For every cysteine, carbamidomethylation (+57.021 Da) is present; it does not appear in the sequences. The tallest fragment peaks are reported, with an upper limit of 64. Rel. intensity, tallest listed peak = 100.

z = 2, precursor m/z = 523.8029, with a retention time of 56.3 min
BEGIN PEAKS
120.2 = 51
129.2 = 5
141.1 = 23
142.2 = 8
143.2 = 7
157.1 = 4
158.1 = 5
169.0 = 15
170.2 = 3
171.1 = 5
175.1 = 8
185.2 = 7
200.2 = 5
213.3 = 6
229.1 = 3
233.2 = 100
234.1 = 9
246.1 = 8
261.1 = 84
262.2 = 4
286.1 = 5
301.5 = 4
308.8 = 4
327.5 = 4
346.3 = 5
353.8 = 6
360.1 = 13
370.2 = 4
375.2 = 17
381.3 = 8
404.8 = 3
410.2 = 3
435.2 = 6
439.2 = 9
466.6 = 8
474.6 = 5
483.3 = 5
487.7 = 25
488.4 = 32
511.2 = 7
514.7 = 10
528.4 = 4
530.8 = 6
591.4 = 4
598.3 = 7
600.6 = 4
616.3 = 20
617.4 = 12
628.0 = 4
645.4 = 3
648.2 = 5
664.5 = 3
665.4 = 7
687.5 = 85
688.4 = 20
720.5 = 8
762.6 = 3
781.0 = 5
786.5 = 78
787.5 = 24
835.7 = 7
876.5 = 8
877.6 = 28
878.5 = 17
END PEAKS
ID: FLVAQLEAR, 99%
Modifications: none | Molecular formula: C48H79N13O13 | Matched intensity: 57% | Backbone bonds with an ion: 7 of 8 | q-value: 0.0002 | Neutral mass: 1045.591 Da
Explained peaks: y1-H2O = 157.1 | y1-NH3 = 158.1 | y1 = 175.1 | y2-NH3 = 229.1 | a2 = 233.2 | y2 = 246.1 | b2 = 261.1 | b3 = 360.1 | y3 = 375.2 | y4 = 488.4 | p-H2O++ = 514.7 | y5-H2O = 598.3 | y5 = 616.3 | y6 = 687.5 | y6 isotope = 688.4 | y7 = 786.5 | y7 isotope = 787.5

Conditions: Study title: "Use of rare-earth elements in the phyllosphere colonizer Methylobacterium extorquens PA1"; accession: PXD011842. The sample analysed here came from Methylorubrum extorquens PA1. Recorded for this sample: strain: PA1; material: bacterial cells; setting: in planta (Arabidopsis thaliana phyllosphere). Protease for the digest: trypsin. Tandem mass spectra were obtained on Orbitrap Fusion by means of HCD fragmentation. Expect fragment mass errors of up to 0.5 m/z.